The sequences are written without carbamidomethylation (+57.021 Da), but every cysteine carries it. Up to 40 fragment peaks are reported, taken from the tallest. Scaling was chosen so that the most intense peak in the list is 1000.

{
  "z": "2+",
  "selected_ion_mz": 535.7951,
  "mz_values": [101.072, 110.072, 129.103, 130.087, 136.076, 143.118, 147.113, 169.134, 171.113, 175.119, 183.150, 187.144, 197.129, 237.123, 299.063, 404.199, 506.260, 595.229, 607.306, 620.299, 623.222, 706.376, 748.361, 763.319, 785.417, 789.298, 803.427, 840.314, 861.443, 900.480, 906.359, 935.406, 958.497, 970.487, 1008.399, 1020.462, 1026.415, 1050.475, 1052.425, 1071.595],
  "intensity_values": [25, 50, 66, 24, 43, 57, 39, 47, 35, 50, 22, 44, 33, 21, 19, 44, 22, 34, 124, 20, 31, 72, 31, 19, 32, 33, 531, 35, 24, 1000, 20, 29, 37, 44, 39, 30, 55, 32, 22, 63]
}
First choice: VAPPVTETTR
Match confidence: 99%
Monoisotopic mass: 1069.5768 Da; Matched intensity: 67%; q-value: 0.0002; Source protein: Uncharacterized protein (Tb08.29O4.510, Q57VM6); Residues: 1014-1023; Residues the ladder does not order: V1-A2, E7-T9
What each peak is: y1 = 175.119, y4 = 506.260, y5 = 607.306, y6 = 706.376, y7 = 803.427, y8 = 900.480, b2 = 171.113, y7-H2O = 785.417, a2 = 143.118, internal PV-CO = 169.134, internal PV = 197.129

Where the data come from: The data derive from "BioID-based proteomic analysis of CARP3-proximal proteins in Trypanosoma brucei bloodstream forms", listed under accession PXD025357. The specimen is from Trypanosoma brucei. Conditions of this sample: material: cells; time: bloodstream form. The protease used was trypsin. Tandem mass spectra were obtained on Q Exactive. The peak lists were processed by MaxQuant, which moves fragments of known charge to their 1+ m/z.